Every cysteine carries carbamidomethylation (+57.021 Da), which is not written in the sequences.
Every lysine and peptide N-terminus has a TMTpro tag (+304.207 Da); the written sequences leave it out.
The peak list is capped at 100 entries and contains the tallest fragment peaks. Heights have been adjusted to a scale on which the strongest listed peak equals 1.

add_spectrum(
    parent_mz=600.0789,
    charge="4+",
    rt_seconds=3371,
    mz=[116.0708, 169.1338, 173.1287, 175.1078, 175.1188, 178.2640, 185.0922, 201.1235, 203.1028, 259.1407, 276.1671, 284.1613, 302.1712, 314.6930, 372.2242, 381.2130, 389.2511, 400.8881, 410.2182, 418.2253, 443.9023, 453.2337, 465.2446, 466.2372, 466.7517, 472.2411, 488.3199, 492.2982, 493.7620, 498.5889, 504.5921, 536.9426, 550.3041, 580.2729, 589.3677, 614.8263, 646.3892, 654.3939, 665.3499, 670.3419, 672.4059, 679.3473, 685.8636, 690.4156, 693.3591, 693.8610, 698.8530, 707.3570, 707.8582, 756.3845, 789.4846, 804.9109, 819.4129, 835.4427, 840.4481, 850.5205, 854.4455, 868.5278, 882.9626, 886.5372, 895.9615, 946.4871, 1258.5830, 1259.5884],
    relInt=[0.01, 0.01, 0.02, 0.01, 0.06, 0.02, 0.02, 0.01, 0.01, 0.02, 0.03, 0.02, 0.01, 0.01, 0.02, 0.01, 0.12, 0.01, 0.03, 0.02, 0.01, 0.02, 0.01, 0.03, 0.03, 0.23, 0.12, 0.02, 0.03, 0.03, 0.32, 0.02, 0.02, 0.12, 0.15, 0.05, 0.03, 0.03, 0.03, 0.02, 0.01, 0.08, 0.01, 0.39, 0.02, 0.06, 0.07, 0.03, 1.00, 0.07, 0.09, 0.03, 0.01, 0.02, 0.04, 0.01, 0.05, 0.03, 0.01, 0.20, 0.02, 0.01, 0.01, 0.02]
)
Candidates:
1. CDLHRLEEGPPVTTVLTR - high
Modified residues: only the fixed ones | Monoisotopic mass: 2396.2807 Da | Matched intensity: 87% | Protein: Pyruvate dehydrogenase E1 component subunit alpha, somatic form, mitochondrial (Pdha1, P35486) | Location: 41-58 | Neutral mass: 2396.286 Da
Ions assigned: 173.1287 = VT-CO internal; 175.1078 = TT-CO internal; 175.1188 = y1; 185.0922 = TT-H2O internal; 201.1235 = VT internal; 203.1028 = TT internal; 259.1407 = y2-NH3; 276.1671 = y2; 284.1613 = VTT-H2O internal; 302.1712 = VTT internal; 372.2242 = y3-NH3; 389.2511 = y3; 410.2182 = b7+++; 453.2337 = b8+++; 465.2446 = b1; 472.2411 = b9+++; 488.3199 = y4; 492.2982 = y9++; 493.7620 = b5++; 504.5921 = b10+++; 536.9426 = b11+++; 550.3041 = b6++; 580.2729 = b2; 589.3677 = y5; 614.8263 = b7++; 672.4059 = y6-H2O; 679.3473 = b8++; 690.4156 = y6; 693.3591 = b3; 698.8530 = b9-H2O++; 707.8582 = b9++; 756.3845 = b10++; 789.4846 = y7; 804.9109 = b11++; 854.4455 = b12++; 868.5278 = y8-H2O; 886.5372 = y8; 895.9615 = b13-H2O++; 946.4871 = b14-H2O++

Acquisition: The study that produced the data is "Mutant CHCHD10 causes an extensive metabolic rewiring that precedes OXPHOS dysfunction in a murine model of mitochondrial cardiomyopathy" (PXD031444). The sample under study is from Mus musculus. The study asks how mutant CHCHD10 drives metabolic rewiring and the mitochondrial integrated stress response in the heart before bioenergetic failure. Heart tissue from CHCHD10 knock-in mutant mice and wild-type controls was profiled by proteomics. Experimental condition: material: heart. Proteins were subjected to digestion with trypsin. Instrument: Orbitrap Fusion Lumos; fragmentation: HCD.